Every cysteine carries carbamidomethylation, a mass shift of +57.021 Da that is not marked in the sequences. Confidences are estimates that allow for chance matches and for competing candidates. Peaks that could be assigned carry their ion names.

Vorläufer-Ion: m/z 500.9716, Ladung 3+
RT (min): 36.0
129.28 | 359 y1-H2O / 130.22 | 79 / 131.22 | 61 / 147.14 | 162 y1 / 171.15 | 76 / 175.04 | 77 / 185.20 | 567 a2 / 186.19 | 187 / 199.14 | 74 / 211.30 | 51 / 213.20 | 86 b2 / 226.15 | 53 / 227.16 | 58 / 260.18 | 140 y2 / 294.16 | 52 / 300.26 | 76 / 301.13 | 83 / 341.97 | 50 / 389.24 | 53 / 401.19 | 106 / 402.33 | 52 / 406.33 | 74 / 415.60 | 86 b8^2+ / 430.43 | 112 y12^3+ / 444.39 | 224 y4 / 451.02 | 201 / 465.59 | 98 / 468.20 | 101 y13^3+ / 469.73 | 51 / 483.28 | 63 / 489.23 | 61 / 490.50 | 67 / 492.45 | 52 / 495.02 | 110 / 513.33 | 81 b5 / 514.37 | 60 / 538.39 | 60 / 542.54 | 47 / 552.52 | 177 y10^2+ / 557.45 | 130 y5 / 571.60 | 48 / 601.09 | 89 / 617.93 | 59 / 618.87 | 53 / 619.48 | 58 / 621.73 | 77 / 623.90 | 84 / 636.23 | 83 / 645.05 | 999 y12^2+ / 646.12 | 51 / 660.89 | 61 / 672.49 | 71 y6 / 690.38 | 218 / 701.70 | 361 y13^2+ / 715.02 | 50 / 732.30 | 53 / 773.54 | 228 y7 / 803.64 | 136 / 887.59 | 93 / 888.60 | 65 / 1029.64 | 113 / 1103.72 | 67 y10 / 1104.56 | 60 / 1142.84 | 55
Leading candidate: VIGKDSKTDIALLK
Posterior probability: 0.99
Modifications: none | Theoretical neutral mass: 1499.8923 Da | Mass error: +0.5 ppm | Cleavages seen: 10 of 13 | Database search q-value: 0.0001 | Precursor neutral mass: 1499.893 Da

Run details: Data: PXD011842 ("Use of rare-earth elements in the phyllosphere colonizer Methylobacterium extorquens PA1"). Origin (species): Methylorubrum extorquens PA1. Sample details: strain: PA1; material: bacterial cells; setting: in planta (Arabidopsis thaliana phyllosphere). Digestion of the proteins employed trypsin. Mass spectrometer: Orbitrap Fusion. Fragmentation method: HCD. Fragment masses are of low resolution, good to about 0.5 m/z.